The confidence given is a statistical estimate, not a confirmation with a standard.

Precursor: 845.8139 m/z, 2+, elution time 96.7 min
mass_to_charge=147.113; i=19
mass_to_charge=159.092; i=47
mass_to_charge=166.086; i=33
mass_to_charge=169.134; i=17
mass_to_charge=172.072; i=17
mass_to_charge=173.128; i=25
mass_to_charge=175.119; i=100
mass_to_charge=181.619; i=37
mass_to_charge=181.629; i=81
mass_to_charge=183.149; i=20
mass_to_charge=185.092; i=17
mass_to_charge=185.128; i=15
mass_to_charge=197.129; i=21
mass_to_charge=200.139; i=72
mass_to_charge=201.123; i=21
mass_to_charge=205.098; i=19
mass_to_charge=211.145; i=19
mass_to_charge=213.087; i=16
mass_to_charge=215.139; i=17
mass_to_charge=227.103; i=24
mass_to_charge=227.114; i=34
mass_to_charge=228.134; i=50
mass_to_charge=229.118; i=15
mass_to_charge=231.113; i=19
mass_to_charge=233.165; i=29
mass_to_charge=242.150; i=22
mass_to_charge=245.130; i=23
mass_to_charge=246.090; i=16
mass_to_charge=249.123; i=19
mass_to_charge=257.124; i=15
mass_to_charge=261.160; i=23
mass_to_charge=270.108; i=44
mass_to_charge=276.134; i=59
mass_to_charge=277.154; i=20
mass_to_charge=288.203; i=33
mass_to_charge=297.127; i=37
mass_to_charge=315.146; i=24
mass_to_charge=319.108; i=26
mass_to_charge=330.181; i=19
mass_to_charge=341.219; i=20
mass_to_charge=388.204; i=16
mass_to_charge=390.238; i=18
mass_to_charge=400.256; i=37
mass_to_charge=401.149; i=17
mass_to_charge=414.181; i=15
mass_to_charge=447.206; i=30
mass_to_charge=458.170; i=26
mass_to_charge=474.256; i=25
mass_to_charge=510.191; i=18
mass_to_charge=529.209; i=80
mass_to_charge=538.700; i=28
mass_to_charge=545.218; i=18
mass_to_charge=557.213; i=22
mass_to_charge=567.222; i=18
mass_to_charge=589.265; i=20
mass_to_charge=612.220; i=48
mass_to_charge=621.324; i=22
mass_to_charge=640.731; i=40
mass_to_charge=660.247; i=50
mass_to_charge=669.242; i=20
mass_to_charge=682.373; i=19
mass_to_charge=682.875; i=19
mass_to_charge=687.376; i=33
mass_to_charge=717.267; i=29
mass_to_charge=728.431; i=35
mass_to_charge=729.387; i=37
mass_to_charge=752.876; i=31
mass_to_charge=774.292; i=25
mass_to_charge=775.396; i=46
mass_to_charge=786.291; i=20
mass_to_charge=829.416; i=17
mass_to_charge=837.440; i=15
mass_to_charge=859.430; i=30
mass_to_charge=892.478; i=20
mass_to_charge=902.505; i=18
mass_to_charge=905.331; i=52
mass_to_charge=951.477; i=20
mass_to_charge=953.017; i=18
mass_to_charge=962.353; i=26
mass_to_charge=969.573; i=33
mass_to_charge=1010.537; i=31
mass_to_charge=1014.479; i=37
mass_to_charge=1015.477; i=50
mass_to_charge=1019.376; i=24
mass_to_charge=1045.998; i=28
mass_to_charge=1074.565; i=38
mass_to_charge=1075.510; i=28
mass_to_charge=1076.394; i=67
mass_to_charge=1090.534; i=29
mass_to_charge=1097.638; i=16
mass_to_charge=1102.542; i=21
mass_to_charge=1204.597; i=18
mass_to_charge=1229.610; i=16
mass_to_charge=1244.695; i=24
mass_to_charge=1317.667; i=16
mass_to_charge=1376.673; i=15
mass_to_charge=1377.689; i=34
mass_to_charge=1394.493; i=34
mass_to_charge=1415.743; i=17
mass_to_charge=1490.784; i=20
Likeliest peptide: DPGMGAMGGMGGGM(+15.99)GGGMF (very likely, 95%)
PTMs: oxidation on M14
Molecular formula: C66H103N19O23S5
Ions assigned: 529.209 is b6; 1076.394 is b13; 905.331 is b10; 660.247 is b7; 270.108 is b3; 297.127 is y2; 1394.493 is b17; 166.086 is y1; 717.267 is b8; 458.170 is b5; 319.108 is int. GGGM(+15.99); 962.353 is b11; 774.292 is b9; 1019.376 is b12; 786.291 is y9; 545.218 is int. PGMGAM; 185.092 is a2; 401.149 is b4; 172.072 is int. GGG; 246.090 is int. GMG; 213.087 is b2; 414.181 is int. PGMGA

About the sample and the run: Sample organism: Cricetulus griseus. Recorded for this sample: strain: CHO-K1GS (non-antibody producing); material: cell pellet; medium: CD FortiCHO with 4 mM L-glutamine; treatment: cycloheximide before harvest; dose: 100 µg/ml for 5 min; time: 96 h (exponential phase). Proteolysis: trypsin. The mass spectrometer used was Orbitrap Eclipse, with HCD as the fragmentation method.